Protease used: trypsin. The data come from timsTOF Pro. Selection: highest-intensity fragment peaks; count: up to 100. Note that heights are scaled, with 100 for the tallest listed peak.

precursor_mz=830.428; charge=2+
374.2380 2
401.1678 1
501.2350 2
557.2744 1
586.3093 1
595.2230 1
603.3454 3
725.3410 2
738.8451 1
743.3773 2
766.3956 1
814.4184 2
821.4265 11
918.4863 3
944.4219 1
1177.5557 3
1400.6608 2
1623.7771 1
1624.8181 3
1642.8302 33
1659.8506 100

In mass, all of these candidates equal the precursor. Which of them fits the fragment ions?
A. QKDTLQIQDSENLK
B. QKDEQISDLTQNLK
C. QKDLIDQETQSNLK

(B)

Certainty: firm
Fragment matches:
ion	m/z
y3	374.2380
y5	603.3454
y8	918.4863
y13^2	766.3956
b4	501.2350
b8	944.4219
b12	1400.6608
y5-NH3	586.3093
y7-NH3	814.4184
b6-NH3	725.3410
p-H2O^2	821.4265
p	1659.8506